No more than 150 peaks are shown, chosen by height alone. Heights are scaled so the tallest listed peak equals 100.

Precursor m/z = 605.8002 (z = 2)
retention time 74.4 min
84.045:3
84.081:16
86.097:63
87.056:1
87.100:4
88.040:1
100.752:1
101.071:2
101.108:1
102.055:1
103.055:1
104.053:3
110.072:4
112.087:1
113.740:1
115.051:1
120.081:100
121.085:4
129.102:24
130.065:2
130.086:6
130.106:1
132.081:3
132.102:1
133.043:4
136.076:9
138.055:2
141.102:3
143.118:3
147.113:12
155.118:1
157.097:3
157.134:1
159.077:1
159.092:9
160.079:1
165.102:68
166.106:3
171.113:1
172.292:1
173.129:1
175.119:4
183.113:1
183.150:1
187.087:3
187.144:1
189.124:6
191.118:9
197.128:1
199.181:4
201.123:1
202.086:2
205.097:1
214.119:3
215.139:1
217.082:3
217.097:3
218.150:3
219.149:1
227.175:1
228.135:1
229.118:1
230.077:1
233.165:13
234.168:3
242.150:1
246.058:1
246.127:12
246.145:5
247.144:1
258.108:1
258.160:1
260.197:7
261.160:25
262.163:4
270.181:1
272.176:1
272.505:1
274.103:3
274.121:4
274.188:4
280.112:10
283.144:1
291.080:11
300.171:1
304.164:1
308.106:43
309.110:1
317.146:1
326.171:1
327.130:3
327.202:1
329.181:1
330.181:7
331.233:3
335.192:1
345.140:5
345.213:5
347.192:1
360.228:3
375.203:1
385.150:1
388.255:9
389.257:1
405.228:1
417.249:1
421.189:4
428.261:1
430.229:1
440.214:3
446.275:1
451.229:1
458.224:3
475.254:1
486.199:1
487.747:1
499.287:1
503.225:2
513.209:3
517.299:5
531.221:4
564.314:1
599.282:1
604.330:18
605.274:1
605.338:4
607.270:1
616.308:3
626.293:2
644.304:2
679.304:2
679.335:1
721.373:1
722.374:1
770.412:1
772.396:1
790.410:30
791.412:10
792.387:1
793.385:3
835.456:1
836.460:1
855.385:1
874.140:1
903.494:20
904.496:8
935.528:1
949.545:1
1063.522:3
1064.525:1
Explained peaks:
- y1, 147.11
- y2, 260.20
- y3, 331.23
- y4, 388.26
- y5, 517.30
- y7, 790.41
- y8, 903.49
- y9, 1063.52
- b2, 308.11
- b3, 421.19
- y1-H2O, 129.10
- y1-NH3, 130.09
- y5-H2O, 499.29
- y7-H2O, 772.40
- a2, 280.11
- internal-SE, 217.08
- internal-GAI, 242.15
- internal-C[+57.0215]I-CO, 246.13
- internal-EGA, 258.11
- internal-IW-CO, 272.18
- internal-SEG, 274.10
- internal-C[+57.0215]I, 274.12
- internal-IW, 300.17
- internal-SEGA, 345.14
- imm. E-H2O, 84.05
- imm. K-NH3, 84.08
- imm. L/I, 86.10
- imm. K, 101.11
- imm. E, 102.06
- imm. F, 120.08
- imm. C(cam), 133.04
- imm. W, 159.09
- imm. L/I 13C, 87.10
- imm. F 13C, 121.09
- y1-H2O 13C, 130.11
- b2 13C, 309.11
- y4 13C, 389.26
- y7 13C, 791.41
- y8 13C, 904.50
- y9 13C, 1064.53
Proposed peptide: FC[+57.0215]IWSEGAIK
Confidence: 99%
Calculated monoisotopic mass: 1209.5852 Da
Mass error: +0.5 ppm
Bond coverage: 8 of 9
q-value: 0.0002
Precursor neutral mass: 1209.586 Da

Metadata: The peptides come from proteins digested with trypsin. Spectra from Q Exactive.